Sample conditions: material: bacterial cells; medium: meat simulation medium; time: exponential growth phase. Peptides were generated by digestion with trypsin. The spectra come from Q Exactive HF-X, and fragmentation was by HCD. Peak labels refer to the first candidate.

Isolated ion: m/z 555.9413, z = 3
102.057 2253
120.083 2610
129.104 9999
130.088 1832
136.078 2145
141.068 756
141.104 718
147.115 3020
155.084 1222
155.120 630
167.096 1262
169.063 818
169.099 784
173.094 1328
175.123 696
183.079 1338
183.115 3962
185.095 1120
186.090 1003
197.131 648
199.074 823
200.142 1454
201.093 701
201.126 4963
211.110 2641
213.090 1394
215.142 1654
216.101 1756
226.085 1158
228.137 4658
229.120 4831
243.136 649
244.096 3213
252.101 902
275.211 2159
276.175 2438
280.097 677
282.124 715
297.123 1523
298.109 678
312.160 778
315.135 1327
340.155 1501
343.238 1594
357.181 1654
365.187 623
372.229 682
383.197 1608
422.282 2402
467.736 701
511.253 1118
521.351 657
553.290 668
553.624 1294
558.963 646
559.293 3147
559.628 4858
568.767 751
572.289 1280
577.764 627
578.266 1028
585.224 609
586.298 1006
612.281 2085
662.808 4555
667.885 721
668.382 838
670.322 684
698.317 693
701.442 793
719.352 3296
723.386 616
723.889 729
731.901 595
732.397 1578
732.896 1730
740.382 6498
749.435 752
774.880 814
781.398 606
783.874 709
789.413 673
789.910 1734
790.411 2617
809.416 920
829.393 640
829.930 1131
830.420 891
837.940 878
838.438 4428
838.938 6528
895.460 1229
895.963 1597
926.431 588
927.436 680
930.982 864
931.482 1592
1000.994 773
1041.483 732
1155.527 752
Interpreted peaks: y1 +R 175.123; y6 740.382; y7 2+ +H[Carbamidomethyl] 467.736; y8 2+ +S 511.253; y9 2+ +D 568.767; y10 2+ +S 612.281; y11 2+ +T 662.808; y12 2+ +I 719.352; y13 2+ +E 783.874; b2 +VE 229.120; b8 926.431; b2-H2O 211.110; a2 201.126; immonium E 102.057; immonium F 120.083; immonium Y 136.078; b8 iso1 927.436
Ranked matches:
* VEITSDSH[Carbamidomethyl]PFYTGR (prob. 90%)
Theoretical neutral mass: 1664.7794 Da
Mass error: +13.6 ppm
Measured neutral mass: 1664.802 Da
Residues the ladder does not order: P9-G13